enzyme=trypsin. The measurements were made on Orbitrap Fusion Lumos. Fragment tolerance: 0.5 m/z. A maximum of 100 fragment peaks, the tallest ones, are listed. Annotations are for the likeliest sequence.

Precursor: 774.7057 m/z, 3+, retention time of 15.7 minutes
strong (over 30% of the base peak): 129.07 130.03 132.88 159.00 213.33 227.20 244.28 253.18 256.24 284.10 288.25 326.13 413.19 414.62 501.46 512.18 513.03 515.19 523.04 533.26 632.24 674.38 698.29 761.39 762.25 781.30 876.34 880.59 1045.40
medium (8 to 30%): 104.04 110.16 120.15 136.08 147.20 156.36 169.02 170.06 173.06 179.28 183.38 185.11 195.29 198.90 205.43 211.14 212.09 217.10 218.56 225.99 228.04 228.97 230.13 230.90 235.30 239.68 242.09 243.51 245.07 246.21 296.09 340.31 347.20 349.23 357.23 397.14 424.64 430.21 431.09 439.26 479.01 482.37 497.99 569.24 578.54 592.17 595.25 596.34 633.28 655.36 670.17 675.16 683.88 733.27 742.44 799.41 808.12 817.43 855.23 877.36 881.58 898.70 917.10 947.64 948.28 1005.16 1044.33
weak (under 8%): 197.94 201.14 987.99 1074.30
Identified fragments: 120.15 -> F immonium | 129.07 -> y1-H2O | 147.20 -> y1 | 159.00 -> W immonium | 347.20 -> y3 | 413.19 -> b3-NH3 | 430.21 -> b3 | 533.26 -> y4 | 632.24 -> y5 | 674.38 -> b5 | 761.39 -> y6 or b6 | 781.30 -> y12++ or b12++ | 876.34 -> b7 | 877.36 -> b7 13C
Call: SRWPFSDEC[+57.0215]IPWEVWTVK
Reliability: confident, 99%
Other candidates: none
Monoisotopic mass: 2321.0939 Da | Backbone bonds with an ion: 7 of 17 | Precursor neutral mass: 2321.095 Da | Order not shown by the fragments: S1-W3, P4-F5, S6-D7, E8-E13, T16-V17